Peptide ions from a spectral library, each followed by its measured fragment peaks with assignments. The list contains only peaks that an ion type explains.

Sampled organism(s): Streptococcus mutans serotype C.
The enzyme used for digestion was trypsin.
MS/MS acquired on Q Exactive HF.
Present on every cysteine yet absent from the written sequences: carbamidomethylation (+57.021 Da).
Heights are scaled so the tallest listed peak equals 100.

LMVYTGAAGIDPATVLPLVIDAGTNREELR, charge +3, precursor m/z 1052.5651
peak 217.136 / 10 = a2
peak 230.114 / 2 = int(TGA)
peak 235.145 / 2 = int(VY-CO)
peak 245.131 / 20 = b2
peak 263.139 / 2 = int(VY)
peak 265.118 / 2 = int(YT)
peak 288.202 / 8 = y2
peak 301.151 / 3 = int(TGAA)
peak 304.129 / 1 = int(YTG-H2O)
peak 322.141 / 1 = int(YTG)
peak 344.199 / 9 = b3
peak 346.174 / 3 = int(VYT-H2O)
peak 364.183 / 2 = int(VYT)
peak 369.213 / 2 = int(PATV)
peak 393.177 / 2 = int(YTGA)
peak 417.247 / 1 = y3
peak 482.300 / 2 = int(PATVL)
peak 523.274 / 3 = y9 2+
peak 637.316 / 2 = y11 2+
peak 718.357 / 2 = b7-H2O
peak 736.371 / 2 = b7
peak 789.394 / 2 = b8-H2O
peak 791.926 / 5 = y14 2+
peak 807.405 / 1 = b8
peak 846.419 / 1 = b9-H2O
peak 848.467 / 2 = y15 2+
peak 864.430 / 1 = b9
peak 898.005 / 2 = y16 2+
peak 948.525 / 3 = y17 2+
peak 984.048 / 2 = y18 2+
peak 1023.571 / 2 = y19-H2O 2+
peak 1024.064 / 4 = y19-NH3 2+
peak 1028.511 / 3 = y9-NH3
peak 1032.574 / 100 = y19 2+
peak 1045.536 / 21 = y9
peak 1081.575 / 3 = y20-NH3 2+
peak 1090.088 / 14 = y20 2+
peak 1143.538 / 1 = y10-NH3
peak 1146.631 / 5 = y21 2+
peak 1175.146 / 24 = y22 2+
peak 1210.663 / 15 = y23 2+
peak 1246.182 / 5 = y24 2+
peak 1274.682 / 12 = y25 2+
peak 1325.209 / 7 = y26 2+
peak 1406.744 / 3 = y27 2+
peak 1407.239 / 5 = y27 2+ 13C
peak 1565.832 / 7 = y14-NH3
peak 1582.847 / 5 = y14
peak 1777.989 / 2 = y16-NH3
Chance of being right: 0.99

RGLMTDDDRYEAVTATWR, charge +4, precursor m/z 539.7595
peak 158.092 / 9 = y1-NH3
peak 159.091 / 14 = immonium W
peak 173.092 / 4 = int(TA)
peak 175.119 / 33 = y1
peak 183.113 / 4 = int(VT-H2O)
peak 201.123 / 5 = int(VT)
peak 258.143 / 4 = y4-H2O 2+
peak 260.139 / 4 = int(TW-CO)
peak 288.134 / 4 = int(TW)
peak 299.218 / 4 = a3
peak 308.663 / 4 = y5-H2O 2+
peak 327.213 / 14 = b3
peak 344.171 / 12 = y2-NH3
peak 361.197 / 18 = y2
peak 445.219 / 4 = y3-NH3
peak 458.256 / 11 = b4
peak 462.245 / 63 = y3
peak 515.270 / 10 = y4-H2O
peak 530.746 / 14 = b9 2+
peak 533.283 / 58 = y4
peak 564.242 / 9 = int(DRYE)
peak 612.278 / 9 = b10 2+
peak 634.331 / 100 = y5
peak 667.794 / 4 = b11-H2O 2+
peak 668.284 / 4 = b11-NH3 2+
peak 674.327 / 15 = b6
peak 676.798 / 96 = b11 2+
peak 712.317 / 77 = b12 2+
peak 761.850 / 18 = b13 2+
peak 789.354 / 24 = b7
peak 799.372 / 5 = y13 2+
peak 803.369 / 11 = b14-H2O 2+
peak 812.373 / 3 = b14 2+
peak 812.876 / 4 = b14 2+ 13C
peak 904.377 / 12 = b8
Chance of being right: 0.99

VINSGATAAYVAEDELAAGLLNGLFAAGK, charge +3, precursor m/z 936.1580
peak 201.087 / 8 = int(AE)
peak 202.082 / 7 = int(NS)
peak 204.134 / 36 = y2
peak 213.160 / 26 = b2
peak 242.150 / 7 = int(AGL)
peak 245.077 / 37 = int(ED)
peak 275.170 / 38 = y3
peak 285.156 / 16 = int(LNG)
peak 316.114 / 23 = int(AED)
peak 327.205 / 7 = b3
peak 346.209 / 40 = y4
peak 358.162 / 7 = int(DEL)
peak 374.120 / 8 = int(EDE)
peak 415.184 / 8 = int(VAED)
peak 445.157 / 19 = int(AEDE)
peak 493.273 / 53 = y5
peak 524.277 / 19 = b6-H2O
peak 542.292 / 8 = b6
peak 606.367 / 6 = y6
peak 625.339 / 7 = b7-H2O
peak 663.384 / 41 = y7
peak 696.365 / 7 = b8-H2O
peak 697.356 / 7 = b8-NH3
peak 714.375 / 11 = b8
peak 767.407 / 10 = b9-H2O
peak 768.397 / 10 = b9-NH3
peak 777.422 / 66 = y8
peak 785.414 / 35 = b9
peak 890.508 / 68 = y9
peak 930.460 / 8 = b10-H2O
peak 931.444 / 10 = b10-NH3
peak 948.460 / 38 = b10
peak 1003.585 / 19 = y10
peak 1029.531 / 9 = b11-H2O
peak 1047.540 / 22 = b11
peak 1060.618 / 100 = y11
peak 1131.646 / 59 = y12
peak 1202.692 / 39 = y13
peak 1491.669 / 9 = b15
Chance of being right: 0.99

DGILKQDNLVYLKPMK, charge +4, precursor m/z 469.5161
peak 129.102 / 100 = y1-H2O
peak 130.086 / 10 = y1-NH3
peak 136.076 / 47 = immonium Y
peak 147.113 / 20 = y1
peak 173.056 / 7 = b2
peak 242.186 / 10 = int(LK)
peak 278.152 / 9 = y2
peak 357.193 / 7 = y3-H2O
peak 375.204 / 77 = y3
peak 390.230 / 7 = y6 2+
peak 503.301 / 24 = y4
peak 616.383 / 19 = y5
peak 779.451 / 67 = y6
peak 878.518 / 9 = y7
Chance of being right: 0.99

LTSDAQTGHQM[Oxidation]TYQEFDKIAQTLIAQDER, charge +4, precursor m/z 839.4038
peak 244.129 / 11 = int(DK)
peak 274.103 / 4 = int(SDA)
peak 284.161 / 9 = b3-H2O
peak 304.116 / 6 = int(TSD)
peak 304.161 / 73 = y2
peak 375.151 / 8 = int(TSDA)
peak 391.198 / 4 = int(FDK)
peak 417.196 / 4 = b4
peak 419.189 / 9 = y3
peak 547.246 / 20 = y4
peak 618.284 / 74 = y5
peak 693.395 / 11 = y12 2+
peak 731.368 / 77 = y6
peak 824.438 / 4 = y14 2+
peak 824.933 / 5 = y14 2+ 13C
peak 844.454 / 34 = y7
peak 944.477 / 7 = y16-NH3 2+
peak 945.499 / 53 = y8
peak 1047.483 / 11 = y27 3+
peak 1049.465 / 5 = b18 2+
peak 1056.543 / 7 = y9-NH3
peak 1073.568 / 38 = y9
peak 1126.587 / 8 = y10-H2O
peak 1144.595 / 100 = y10
peak 1257.682 / 39 = y11
peak 1319.614 / 4 = y22 2+
peak 1385.784 / 7 = y12
peak 1500.818 / 7 = y13
Chance of being right: 0.99